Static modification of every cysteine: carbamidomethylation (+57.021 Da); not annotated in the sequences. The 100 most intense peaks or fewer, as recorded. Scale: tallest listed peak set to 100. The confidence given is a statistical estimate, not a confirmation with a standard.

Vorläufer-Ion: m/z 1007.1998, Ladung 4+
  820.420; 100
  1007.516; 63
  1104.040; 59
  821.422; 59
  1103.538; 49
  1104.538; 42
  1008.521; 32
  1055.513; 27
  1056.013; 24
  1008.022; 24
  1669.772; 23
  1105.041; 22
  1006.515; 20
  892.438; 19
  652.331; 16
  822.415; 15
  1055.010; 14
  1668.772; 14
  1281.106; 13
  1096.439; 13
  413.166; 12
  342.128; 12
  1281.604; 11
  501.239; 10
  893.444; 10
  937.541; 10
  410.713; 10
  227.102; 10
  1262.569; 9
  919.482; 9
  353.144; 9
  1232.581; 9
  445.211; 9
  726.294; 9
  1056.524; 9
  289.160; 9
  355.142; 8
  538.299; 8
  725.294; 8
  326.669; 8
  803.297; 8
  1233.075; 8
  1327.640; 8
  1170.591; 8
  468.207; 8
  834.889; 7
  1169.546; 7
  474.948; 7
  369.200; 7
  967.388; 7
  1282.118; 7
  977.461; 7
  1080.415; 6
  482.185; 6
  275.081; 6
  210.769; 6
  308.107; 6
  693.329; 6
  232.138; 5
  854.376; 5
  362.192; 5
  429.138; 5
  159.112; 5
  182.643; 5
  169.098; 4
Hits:
1. TEFCNPAFEPESGPPCPPPVFPEDASYSVPAPWHGR [90%]
Elemental formula: C183H253N45O55S2
Monoisotopic mass: 4024.7825 Da
Mass error: -3.1 ppm
Bonds covered: 12 of 35
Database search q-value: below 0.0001
Organism: Homo sapiens
Measured neutral mass: 4024.770 Da
Peaks accounted for: 232.138 = y2+, 369.200 = y3+, 652.331 = y5+, 326.669 = y5++, 362.192 = y6++, 820.420 = y7+, 410.713 = y7++, 919.482 = y8+, 1327.640 = y12+, 1668.772 = y15+, 834.889 = y15++, 1055.010 = y19++, 1103.538 = y20++, 977.461 = y27+++, 967.388 = b8+, 1096.439 = b9+, 803.297 = b7-NH3+, 169.098 = PA internal, 227.102 = EP internal, 275.081 = CN internal, 308.107 = FC internal, 342.128 = PED internal, 355.142 = PPC internal, 413.166 = PEDA internal, 468.207 = PESGP internal, 538.299 = PPPVF internal, 821.422 = y7+ isotope, 1055.513 = y19++ isotope, 1056.013 = y19++ 2nd isotope, 1056.524 = y19++ 3rd isotope, 1104.040 = y20++ isotope, 1104.538 = y20++ 2nd isotope, 1105.041 = y20++ 3rd isotope, 1669.772 = y15+ isotope

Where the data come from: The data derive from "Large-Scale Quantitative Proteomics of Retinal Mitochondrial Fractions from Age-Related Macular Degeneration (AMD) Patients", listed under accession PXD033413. The biological material was derived from Homo sapiens. Sample conditions: material: retinal pigment epithelium, organelle-enriched fraction; clinical group: early AMD (Minnesota Grading System stage 2). Protease used: trypsin. Analysis was carried out on Orbitrap Fusion Lumos.